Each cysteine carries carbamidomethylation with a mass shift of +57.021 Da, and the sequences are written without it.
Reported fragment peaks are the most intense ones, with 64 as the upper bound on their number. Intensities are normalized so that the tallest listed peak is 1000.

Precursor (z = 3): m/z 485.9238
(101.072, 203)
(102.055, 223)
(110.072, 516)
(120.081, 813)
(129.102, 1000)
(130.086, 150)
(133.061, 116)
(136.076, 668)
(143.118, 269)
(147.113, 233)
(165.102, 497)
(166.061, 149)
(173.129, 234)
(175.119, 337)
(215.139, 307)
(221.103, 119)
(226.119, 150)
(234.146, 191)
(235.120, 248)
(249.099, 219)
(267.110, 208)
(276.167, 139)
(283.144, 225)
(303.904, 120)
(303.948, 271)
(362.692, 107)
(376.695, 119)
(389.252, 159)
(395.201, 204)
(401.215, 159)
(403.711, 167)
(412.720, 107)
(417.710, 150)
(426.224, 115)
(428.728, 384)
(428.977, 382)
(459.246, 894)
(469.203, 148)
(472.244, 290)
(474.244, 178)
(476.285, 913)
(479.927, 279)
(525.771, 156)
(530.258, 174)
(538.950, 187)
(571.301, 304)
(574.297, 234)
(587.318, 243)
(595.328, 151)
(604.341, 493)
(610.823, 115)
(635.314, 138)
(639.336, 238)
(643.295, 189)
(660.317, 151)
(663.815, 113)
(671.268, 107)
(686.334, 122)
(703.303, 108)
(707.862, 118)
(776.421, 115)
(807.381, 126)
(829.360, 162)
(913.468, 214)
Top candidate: EHTKENLQSITR [99%]
Formula: C60H102N20O22
Monoisotopic mass: 1454.7478 Da
Matched intensity: 28%
Bonds covered: 6 of 11
Measured neutral mass: 1454.750 Da
Order not fixed by the main ion series: E1-H2, T3-L7
Explained peaks:
m/z 476.285: y4
m/z 110.072: immonium H
m/z 604.341: y5
m/z 175.119: y1
m/z 472.244: y8-NH3++
m/z 479.927: parent-H2O+++
m/z 587.318: y5-NH3
m/z 102.055: a1
m/z 249.099: b2-H2O
m/z 267.110: b2
m/z 101.072: immonium Q
m/z 389.252: y3
m/z 595.328: y10++
m/z 417.710: b7-H2O++
m/z 276.167: y2

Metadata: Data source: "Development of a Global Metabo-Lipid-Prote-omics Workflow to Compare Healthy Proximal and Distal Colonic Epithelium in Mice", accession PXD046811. Derived from Mus musculus. Recorded for this sample: genotype: wild type; health: healthy. Digestion protease: trypsin. Peptides were fragmented with HCD and the spectra were recorded on Q Exactive HF-X.